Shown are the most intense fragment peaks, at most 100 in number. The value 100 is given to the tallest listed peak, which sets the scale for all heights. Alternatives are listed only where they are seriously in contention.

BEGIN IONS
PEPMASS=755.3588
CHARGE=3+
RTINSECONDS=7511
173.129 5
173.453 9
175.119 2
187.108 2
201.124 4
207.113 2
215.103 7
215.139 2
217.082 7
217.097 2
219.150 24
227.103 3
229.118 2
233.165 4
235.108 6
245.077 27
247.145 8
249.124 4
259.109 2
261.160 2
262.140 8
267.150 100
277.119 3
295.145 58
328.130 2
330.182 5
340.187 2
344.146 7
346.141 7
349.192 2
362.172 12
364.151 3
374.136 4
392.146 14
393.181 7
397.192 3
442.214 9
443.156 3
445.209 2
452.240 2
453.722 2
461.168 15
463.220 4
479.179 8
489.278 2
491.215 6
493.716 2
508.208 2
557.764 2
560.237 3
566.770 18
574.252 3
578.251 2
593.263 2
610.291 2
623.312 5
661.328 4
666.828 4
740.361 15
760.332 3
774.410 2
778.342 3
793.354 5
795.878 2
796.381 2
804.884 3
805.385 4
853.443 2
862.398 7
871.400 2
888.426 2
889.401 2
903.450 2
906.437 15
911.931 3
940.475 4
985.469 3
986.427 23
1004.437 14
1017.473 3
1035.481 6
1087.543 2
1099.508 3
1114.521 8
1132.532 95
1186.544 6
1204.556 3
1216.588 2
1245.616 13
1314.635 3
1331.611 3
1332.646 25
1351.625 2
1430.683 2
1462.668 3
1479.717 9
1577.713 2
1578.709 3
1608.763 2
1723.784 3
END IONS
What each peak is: 173.129: internal-SL-CO | 187.108: internal-VD-CO | 201.124: internal-SL | 207.113: internal-FS-CO | 215.103: internal-VD | 217.082: internal-DE-CO | 217.097: internal-FS-H2O | 219.150: internal-FV-CO | 227.103: internal-PE | 235.108: internal-FS | 245.077: internal-DE | 247.145: internal-FV | 249.124: internal-EF-CO | 259.109: internal-EF-H2O | 262.140: y2 | 267.150: a2 | 277.119: internal-EF | 295.145: b2 | 340.187: internal-LPE | 344.146: internal-VDE | 346.141: internal-EFS-H2O | 362.172: internal-FVD | 364.151: internal-EFS | 374.136: internal-DEF-H2O | 392.146: internal-DEF | 393.181: y3 | 442.214: b3 | 445.209: y7-NH3 2+ | 453.722: y7 2+ | 479.179: internal-DEFS | 491.215: internal-FVDE | 508.208: y4 | 557.764: y9-H2O 2+ | 566.770: y9 2+ | 623.312: y10 2+ | 666.828: y11 2+ | 740.361: y12 2+ | 793.354: y6 | 795.878: y13-H2O 2+ | 796.381: y13-H2O 2+ iso1 | 804.884: y13 2+ | 805.385: y13 2+ iso1 | 862.398: y14 2+ | 888.426: y7-H2O | 906.437: y7 | 911.931: y15 2+ | 985.469: y16 2+ | 1017.473: y8-H2O | 1035.481: y8 | 1114.521: b9-H2O | 1132.532: b9 | 1245.616: y10 | 1314.635: y11-H2O | 1332.646: y11 | 1479.717: y12 | 1608.763: y13 | 1723.784: y14
Proposed sequence: FFFVDEFSLPELREDMDK
Estimated confidence: 0.99
Next best: none
Mods: none
Molecular formula: C105H150N22O32S
Calculated monoisotopic mass: 2263.0507 Da
Error: +1.7 ppm
Matched intensity: 79%
Cleavages seen: 14 of 17
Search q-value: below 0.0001
Source protein: Glutamate--tRNA ligase (gltX, Q8RDZ8)
Organism: Fusobacterium nucleatum
Observed mass: 2263.055 Da
Residues whose order the peaks leave open: R13-E14, D17-K18

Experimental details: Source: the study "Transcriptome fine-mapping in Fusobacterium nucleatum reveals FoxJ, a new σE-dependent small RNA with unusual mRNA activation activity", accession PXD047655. Organism(s): Fusobacterium nucleatum subsp. nucleatum ATCC 23726. Experimental condition: strain: ATCC 23726; material: cells; genome: NZ_CP028109.1. Enzymatic digestion was performed using trypsin. The mass spectrometer used was Orbitrap Fusion, with HCD as the fragmentation method.